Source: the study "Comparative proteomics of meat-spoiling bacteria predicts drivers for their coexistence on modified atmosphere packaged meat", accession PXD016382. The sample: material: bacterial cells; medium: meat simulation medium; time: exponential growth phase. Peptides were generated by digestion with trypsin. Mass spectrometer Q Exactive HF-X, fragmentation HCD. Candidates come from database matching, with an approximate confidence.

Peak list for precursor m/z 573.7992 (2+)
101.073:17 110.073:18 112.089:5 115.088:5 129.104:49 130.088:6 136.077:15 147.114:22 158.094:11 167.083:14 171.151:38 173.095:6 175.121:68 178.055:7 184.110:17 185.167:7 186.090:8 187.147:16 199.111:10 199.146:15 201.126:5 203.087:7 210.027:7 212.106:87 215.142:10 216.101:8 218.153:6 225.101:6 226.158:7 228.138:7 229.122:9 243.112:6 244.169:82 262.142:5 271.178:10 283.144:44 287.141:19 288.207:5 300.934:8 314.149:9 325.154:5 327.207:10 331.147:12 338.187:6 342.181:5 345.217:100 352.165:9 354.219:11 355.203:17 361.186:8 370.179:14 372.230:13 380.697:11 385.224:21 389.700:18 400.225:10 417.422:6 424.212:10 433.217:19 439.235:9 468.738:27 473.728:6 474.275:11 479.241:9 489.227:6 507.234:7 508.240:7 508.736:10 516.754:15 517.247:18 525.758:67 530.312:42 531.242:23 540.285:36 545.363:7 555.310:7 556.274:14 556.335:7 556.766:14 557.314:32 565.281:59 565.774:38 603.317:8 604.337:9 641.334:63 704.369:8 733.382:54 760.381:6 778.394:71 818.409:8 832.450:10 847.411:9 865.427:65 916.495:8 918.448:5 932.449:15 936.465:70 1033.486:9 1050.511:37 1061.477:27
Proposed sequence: LTNNTELGER
Estimated confidence: very likely
Precursor error: +14.1 ppm
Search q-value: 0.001
Observed mass: 1145.584 Da
Peptide ends: one end was not made by the enzyme
Stretches of unproven order: G8-E9
Annotation: {"y1+": 175.121, "prec-NH3++": 565.281, "y2-NH3+": 287.141, "y9++": 517.247, "a2+": 187.147, "y8+": 932.449, "y1-NH3+": 158.094, "y4+": 474.275, "b2+": 215.142, "y9-NH3++": 508.736, "y9+": 1033.486, "y6+": 704.369, "y5+": 603.317, "y7+": 818.409, "y3+": 361.186, "y9-H2O++": 508.240, "imm R-NH3": 112.089}